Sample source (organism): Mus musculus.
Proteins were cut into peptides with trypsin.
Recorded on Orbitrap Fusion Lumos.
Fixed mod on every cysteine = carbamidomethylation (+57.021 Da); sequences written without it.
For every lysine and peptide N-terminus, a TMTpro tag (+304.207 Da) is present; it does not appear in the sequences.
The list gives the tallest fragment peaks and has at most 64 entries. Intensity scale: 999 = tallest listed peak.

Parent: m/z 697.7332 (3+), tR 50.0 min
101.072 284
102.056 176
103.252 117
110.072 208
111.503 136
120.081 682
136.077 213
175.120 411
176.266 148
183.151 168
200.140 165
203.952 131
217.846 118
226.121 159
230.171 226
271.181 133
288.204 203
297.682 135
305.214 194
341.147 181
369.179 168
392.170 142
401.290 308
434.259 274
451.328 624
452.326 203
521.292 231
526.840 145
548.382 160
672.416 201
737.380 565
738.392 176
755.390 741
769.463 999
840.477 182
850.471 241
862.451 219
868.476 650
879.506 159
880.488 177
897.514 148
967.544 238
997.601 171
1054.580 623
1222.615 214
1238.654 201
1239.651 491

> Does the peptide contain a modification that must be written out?
No, none to report.

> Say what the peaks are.
y(1) +R at 175.120 | y(2) +I at 288.204 | y(3) +I at 401.290 | y(6) +GVD at 672.416 | y(7) +P at 769.463 | y(8) +Q at 897.514 | b(1) +E at 434.259 | b(2) +S at 521.292 | b(4) +FS at 755.390 | b(5) +L at 868.476 | b(6) +V at 967.544 | y(2)-NH3 at 271.181 | y(8)-H2O at 879.506 | y(8)-NH3 at 880.488 | b(4)-H2O at 737.380 | b(5)-H2O at 850.471 | QP internal at 226.121 | PGVD internal at 369.179 | imm. Q at 101.072 | imm. E at 102.056 | imm. F at 120.081 | cleaved tag at 305.214

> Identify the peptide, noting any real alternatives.
1) ESFSLVQVQPGVDIIR (prob. 99%)

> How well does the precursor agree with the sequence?
theoretical_mz=697.7305; error=+3.9 ppm.

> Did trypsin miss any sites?
The peptide contains none.

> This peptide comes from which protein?
Large proline-rich protein BAG6 (Bag6, Q9Z1R2), residues 843 to 858.

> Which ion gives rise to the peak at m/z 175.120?
mz=175.120; ion=y(1); description=the last residue (R), charge 1+